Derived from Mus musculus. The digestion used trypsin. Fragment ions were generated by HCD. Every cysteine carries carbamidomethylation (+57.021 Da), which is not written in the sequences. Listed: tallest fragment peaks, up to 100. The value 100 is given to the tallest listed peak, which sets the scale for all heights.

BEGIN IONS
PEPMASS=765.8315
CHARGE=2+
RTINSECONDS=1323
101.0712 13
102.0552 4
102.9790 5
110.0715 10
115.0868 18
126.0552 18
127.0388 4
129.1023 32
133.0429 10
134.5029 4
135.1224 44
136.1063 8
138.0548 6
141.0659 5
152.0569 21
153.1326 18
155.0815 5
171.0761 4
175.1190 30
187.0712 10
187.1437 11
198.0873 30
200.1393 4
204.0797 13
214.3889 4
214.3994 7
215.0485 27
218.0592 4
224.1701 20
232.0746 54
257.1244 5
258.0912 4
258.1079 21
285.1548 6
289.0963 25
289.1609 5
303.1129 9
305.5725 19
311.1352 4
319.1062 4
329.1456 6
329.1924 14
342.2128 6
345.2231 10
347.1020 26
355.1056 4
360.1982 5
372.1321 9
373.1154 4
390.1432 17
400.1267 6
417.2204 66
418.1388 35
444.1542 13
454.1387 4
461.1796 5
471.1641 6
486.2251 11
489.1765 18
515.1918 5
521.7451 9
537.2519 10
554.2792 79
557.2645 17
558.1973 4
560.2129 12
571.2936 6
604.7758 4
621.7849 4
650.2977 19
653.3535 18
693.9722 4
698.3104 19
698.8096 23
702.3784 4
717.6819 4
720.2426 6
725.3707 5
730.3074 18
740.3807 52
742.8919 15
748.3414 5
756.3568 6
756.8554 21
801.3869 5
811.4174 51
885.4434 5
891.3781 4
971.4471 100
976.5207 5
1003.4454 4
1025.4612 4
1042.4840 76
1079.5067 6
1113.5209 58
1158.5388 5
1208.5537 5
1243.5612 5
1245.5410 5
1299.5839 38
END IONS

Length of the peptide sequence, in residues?
It has 15 residues.

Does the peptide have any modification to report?
No, nothing to report.

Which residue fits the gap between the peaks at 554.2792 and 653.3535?
The step is 99.0743; valine (V) has residue mass 99.0684 and matches it.

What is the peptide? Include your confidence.
#1 ACGEAACASVHGANR [0.99]

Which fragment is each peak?
971.45 is y9, 554.28 is y5, 1042.48 is y10, 417.22 is y4, 1113.52 is y11, 232.07 is b2, 740.38 is y7, 811.42 is y8, 1299.58 is y13, 418.14 is b4, 175.12 is y1, 347.10 is internal CGE, 289.10 is b3, 258.11 is internal GEA, 650.30 is y13^2, 489.18 is b5, 730.31 is y14^2, 653.35 is y6, 557.26 is y11^2, 390.14 is a4, 204.08 is a2, 560.21 is b6, 486.23 is y9^2, 110.07 is imm H, 537.25 is y5-NH3, 133.04 is imm C(cam), 187.07 is internal GE, 303.11 is internal AAC, 521.75 is y10^2, 400.13 is b4-H2O, 720.24 is b7, 471.16 is b5-H2O, 329.15 is internal GEAA, 461.18 is a5, 360.20 is y3, 289.16 is y2, 319.11 is internal CAS, 621.78 is y12^2, 218.06 is internal CG, 1025.46 is y10-NH3, 102.06 is imm E

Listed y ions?
y1, y2, y3, y4, y5, y6, y7, y8, y9, y10, y11, y12, y13 and y14.

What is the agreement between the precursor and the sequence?
Theoretical m/z 765.8304; mass error +1.4 ppm.

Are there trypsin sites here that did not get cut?
Missed cleavages: none.